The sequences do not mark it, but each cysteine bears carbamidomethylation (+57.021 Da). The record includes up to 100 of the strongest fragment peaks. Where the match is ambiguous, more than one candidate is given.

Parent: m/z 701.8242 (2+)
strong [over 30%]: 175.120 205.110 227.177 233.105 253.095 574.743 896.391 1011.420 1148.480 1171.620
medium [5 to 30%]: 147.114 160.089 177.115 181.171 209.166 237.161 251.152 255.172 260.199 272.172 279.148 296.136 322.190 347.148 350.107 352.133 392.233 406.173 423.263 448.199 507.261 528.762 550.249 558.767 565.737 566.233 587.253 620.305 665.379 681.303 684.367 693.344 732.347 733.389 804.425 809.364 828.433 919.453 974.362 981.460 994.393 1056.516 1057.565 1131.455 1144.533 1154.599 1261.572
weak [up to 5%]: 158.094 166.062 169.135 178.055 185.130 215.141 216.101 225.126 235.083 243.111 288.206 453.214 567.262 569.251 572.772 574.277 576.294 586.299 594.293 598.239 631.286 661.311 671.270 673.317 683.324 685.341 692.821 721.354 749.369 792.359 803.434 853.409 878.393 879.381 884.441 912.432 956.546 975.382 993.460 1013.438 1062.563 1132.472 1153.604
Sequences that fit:
- [+27.9949]-IIHDSQNNYDR: fairly confident
Chemical formula: C58H87N19O22
Calculated mass: 1401.6273 Da
Precursor mass error: +4.7 ppm
Share of listed intensity explained: 46%
Backbone bonds with an ion: 9 of 10
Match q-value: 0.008
Source protein: Vitellogenin (A0A8R2M827)
Position in protein: 156-166
Protein's organism: Bombyx mori
Neutral mass: 1401.634 Da
Residues whose order the peaks leave open: Y9-D10
Fragment matches: y1+ = 175.120; y3+ = 453.214; y4+ = 567.262; y5+ = 681.303; y6+ = 809.364; y7+ = 896.391; y8+ = 1011.420; y9+ = 1148.480; y9++ = 574.743; y10+ = 1261.572; y10++ = 631.286; b2+ = 255.172; b3+ = 392.233; b4+ = 507.261; b5+ = 594.293; y1-NH3+ = 158.094; y7-H2O+ = 878.393; y8-NH3+ = 994.393; y9-NH3+ = 1131.455; y9-H2O++ = 565.737; y9-NH3++ = 566.233; b2-H2O+ = 237.161; a2+ = 227.177; p-H2O++ = 692.821; internal SQ = 216.101; internal QN = 243.111; internal IH = 251.152; internal HD = 253.095

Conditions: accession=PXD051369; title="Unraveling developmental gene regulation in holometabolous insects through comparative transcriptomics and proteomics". Biological source: Bombyx mori. Recorded for this sample: material: whole animal; time: egg, freshly laid (white); stage: egg. Digested with trypsin. MS2 spectra: HCD, acquired on Orbitrap Exploris 480.